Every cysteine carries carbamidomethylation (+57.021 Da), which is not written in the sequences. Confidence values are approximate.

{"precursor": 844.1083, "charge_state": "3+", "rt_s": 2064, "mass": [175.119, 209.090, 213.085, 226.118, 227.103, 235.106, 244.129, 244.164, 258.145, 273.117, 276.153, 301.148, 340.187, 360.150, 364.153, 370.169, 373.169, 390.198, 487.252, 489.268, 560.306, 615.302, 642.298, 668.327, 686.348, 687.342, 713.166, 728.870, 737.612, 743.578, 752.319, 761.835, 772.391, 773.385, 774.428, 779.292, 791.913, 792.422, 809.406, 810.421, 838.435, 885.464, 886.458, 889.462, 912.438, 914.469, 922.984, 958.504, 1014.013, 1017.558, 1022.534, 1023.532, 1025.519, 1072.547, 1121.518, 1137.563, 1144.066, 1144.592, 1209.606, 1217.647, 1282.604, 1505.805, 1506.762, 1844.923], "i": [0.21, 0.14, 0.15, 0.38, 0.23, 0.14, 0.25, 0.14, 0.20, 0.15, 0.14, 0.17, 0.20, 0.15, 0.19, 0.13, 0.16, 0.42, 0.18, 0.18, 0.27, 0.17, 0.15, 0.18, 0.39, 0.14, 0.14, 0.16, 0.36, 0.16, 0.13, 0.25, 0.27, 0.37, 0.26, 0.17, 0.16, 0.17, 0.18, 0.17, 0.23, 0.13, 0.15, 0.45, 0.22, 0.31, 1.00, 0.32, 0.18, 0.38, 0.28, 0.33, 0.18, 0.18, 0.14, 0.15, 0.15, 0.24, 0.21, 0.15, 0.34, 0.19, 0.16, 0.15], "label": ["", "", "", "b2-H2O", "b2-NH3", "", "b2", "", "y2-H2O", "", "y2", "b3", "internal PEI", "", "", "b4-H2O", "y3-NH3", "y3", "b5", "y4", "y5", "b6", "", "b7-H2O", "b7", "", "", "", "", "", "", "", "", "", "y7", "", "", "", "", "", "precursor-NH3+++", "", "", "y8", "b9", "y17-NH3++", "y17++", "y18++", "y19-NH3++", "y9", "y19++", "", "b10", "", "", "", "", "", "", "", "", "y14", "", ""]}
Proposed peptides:
1) DKGSVQAPEISSNSIKDTLAVNEK | 99%
Formula: C106H180N30O41
Mass error: +4.3 ppm
Explained intensity: 53%
Bond coverage: 14 of 23
Measured neutral mass: 2529.303 Da
Residues the ladder does not order: D1-K2, S4-V5, P8-E9, S11-I15, T18-L19, E23-K24

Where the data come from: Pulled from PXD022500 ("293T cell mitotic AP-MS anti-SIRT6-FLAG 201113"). The sample was sourced from Homo sapiens. Sample conditions: strain: HEK293T; material: cells; treatment: paclitaxel (mitotic arrest); time: mitosis; medium: DMEM with 10% fetal bovine serum; extract: anti-FLAG immunoprecipitation, in-gel digest. Cleaved with trypsin. Acquisition: HCD on Q Exactive HF.